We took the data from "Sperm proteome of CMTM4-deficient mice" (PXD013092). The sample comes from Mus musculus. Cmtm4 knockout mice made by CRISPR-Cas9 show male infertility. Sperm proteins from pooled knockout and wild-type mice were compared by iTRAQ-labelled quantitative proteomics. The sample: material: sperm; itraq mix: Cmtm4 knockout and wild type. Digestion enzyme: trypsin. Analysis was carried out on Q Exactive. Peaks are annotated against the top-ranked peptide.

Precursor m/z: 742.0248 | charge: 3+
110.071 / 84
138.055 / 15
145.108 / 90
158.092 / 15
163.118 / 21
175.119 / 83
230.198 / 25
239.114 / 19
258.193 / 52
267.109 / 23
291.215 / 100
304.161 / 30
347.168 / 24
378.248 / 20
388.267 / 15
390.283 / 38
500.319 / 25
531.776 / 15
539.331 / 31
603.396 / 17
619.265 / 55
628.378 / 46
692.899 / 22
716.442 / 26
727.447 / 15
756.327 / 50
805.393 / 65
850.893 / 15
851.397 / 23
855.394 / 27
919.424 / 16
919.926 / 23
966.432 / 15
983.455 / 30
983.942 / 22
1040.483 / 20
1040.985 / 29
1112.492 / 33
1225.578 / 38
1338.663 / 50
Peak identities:
m/z 175.119: y1
m/z 805.393: y7
m/z 531.776: y9^2
m/z 850.893: y14^2
m/z 919.424: y15^2
m/z 983.942: y16^2
m/z 258.193: b1
m/z 158.092: y1-17
m/z 230.198: a1
m/z 110.071: Imm-H
m/z 145.108: tag ion
m/z 851.397: y14^2 13C
m/z 919.926: y15^2 13C
Candidate sequences:
1. [iTRAQ4plex]-LEHTFC[Carbamidomethyl]TETRPYNQGAR [90%]
Molecular formula: C92[13C]3H146N29[15N]O30S
Calculated monoisotopic mass: 2223.0613 Da
Error: -3.9 ppm
Share of listed intensity explained: 39%
Protein match: Methylthioribose-1-phosphate isomerase (Mri1, Q9CQT1)
Location: 194-210
Neutral mass: 2223.053 Da